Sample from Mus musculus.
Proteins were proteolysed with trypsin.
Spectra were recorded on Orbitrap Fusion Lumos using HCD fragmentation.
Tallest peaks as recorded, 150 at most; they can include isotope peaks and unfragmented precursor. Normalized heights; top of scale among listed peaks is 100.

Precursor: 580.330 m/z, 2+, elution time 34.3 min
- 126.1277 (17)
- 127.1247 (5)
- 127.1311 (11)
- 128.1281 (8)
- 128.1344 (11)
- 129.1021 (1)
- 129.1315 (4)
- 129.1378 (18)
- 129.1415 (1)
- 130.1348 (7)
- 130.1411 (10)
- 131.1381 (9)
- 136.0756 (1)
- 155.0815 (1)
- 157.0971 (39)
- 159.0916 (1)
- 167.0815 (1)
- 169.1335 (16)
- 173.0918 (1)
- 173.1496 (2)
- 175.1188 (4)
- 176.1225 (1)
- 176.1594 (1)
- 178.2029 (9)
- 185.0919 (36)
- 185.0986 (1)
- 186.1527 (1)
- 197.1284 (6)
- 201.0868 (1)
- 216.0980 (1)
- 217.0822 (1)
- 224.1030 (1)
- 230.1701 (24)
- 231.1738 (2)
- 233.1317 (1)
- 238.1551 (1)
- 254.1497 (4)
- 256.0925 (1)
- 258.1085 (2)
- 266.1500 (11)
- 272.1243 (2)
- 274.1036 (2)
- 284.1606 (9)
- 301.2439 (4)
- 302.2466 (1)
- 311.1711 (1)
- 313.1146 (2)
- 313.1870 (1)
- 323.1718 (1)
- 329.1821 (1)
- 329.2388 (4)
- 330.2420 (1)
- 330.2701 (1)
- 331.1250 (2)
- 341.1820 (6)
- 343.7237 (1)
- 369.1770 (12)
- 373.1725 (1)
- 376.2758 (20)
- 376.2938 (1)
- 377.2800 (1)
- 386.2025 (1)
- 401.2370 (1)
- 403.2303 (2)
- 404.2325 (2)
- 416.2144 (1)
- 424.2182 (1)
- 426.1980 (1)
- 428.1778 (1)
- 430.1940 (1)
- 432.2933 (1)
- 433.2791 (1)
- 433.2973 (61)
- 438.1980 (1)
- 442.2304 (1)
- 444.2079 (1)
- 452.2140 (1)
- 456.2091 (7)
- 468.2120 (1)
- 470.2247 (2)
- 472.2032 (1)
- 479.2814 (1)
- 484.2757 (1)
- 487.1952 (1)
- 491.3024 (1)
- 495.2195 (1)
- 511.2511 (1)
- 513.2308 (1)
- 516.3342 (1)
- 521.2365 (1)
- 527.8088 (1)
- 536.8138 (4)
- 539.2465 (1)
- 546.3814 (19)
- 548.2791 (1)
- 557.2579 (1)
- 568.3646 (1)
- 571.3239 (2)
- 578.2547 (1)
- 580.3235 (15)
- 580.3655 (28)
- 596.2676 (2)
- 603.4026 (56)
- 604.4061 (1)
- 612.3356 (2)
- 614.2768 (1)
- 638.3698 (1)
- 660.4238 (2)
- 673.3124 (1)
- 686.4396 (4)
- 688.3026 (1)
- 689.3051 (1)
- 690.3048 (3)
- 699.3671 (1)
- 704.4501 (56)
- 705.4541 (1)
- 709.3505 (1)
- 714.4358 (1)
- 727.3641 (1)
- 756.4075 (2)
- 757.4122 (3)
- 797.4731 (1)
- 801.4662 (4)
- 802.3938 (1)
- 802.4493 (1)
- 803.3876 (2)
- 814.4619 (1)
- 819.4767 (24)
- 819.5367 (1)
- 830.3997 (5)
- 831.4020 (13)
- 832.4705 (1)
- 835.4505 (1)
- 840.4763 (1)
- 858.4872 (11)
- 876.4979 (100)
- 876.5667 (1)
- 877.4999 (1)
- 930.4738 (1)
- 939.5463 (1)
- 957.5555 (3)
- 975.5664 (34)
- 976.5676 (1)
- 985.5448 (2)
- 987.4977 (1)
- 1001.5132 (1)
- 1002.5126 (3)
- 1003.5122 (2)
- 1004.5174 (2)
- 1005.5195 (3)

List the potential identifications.
1. SPVGDTGLGK[TMT6plex], 0.99

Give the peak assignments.
376.2758 y(1), 433.2973 y(2), 546.3814 y(3), 603.4026 y(4), 704.4501 y(5), 819.4767 y(6), 876.4979 y(7), 975.5664 y(8), 536.8138 y(9)²⁺, 185.0919 b(2), 284.1606 b(3), 341.1820 b(4), 456.2091 b(5), 557.2579 b(6), 614.2768 b(7), 727.3641 b(8), 686.4396 y(5)-H2O, 343.7237 y(5)-H2O²⁺, 801.4662 y(6)-H2O, 802.4493 y(6)-NH3, 401.2370 y(6)-H2O²⁺, 858.4872 y(7)-H2O, 957.5555 y(8)-H2O, 479.2814 y(8)-H2O²⁺, 527.8088 y(9)-H2O²⁺, 167.0815 b(2)-H2O, 266.1500 b(3)-H2O, 323.1718 b(4)-H2O, 438.1980 b(5)-H2O, 539.2465 b(6)-H2O, 596.2676 b(7)-H2O, 709.3505 b(8)-H2O, 157.0971 a(2), 313.1870 a(4), 699.3671 a(8), 571.3239 precursor-H2O²⁺, 169.1335 int PV-CO, 197.1284 int PV, 217.0822 int DT, 254.1497 int PVG, 256.0925 int GDT-H2O, 272.1243 int VGD, 274.1036 int GDT, 329.1821 int TGLG, 331.1250 int GDTG, 369.1770 int PVGD, 373.1725 int VGDT, 470.2247 int PVGDT, 230.1701 cleaved tag, 126.1277 reporter, 127.1247 reporter, 127.1311 reporter, 128.1281 reporter, 128.1344 reporter, 129.1315 reporter, 129.1378 reporter, 129.1415 reporter, 130.1348 reporter, 130.1411 reporter, 131.1381 reporter, 231.1738 cleaved tag 13C, 377.2800 y(1) 13C, 604.4061 y(4) 13C, 705.4541 y(5) 13C, 877.4999 y(7) 13C, 976.5676 y(8) 13C